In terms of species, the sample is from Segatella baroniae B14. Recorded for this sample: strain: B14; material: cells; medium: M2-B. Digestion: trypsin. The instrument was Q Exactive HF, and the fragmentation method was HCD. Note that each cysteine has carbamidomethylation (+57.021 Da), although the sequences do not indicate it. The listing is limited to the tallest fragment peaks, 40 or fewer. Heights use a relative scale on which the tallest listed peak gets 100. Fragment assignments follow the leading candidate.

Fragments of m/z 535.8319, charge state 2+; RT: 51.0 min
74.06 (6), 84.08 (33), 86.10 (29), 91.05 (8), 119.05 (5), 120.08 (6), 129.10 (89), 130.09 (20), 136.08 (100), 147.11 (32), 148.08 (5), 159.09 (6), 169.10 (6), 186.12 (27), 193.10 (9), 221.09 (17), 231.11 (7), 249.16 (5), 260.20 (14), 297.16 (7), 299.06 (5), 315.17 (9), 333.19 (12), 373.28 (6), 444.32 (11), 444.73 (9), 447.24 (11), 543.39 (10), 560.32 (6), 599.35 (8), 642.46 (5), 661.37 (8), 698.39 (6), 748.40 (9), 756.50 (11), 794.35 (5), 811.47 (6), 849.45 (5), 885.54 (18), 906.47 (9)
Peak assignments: {"y1": 147.11, "y2": 260.20, "y3": 373.28, "y4": 444.32, "y5": 543.39, "y6": 642.46, "y7": 756.50, "y8": 885.54, "b2": 186.12, "b3": 315.17, "b7": 698.39, "b8": 811.47, "y1-H2O": 129.10, "y1-NH3": 130.09, "b2-NH3": 169.10, "b3-H2O": 297.16, "K-NH3 immonium": 84.08, "L/I immonium": 86.10}
Best match: GKENVVALLK, 0.99
Calculated mass: 1069.6495 Da; Explained intensity: 57%; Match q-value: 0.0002; Protein match: Pyruvate, phosphate dikinase (ppdK, D8DWY7); Location: 59-68; Taxon: Segatella baroniae; Order not shown by the fragments: G1-K2
Apparently also in the isolation window: YGTSTLNWK (2+), giving b2 221.09, y2 333.19, y3 447.24, y4 560.32, y5 661.37, y6 748.40, y7 849.45, y8 906.47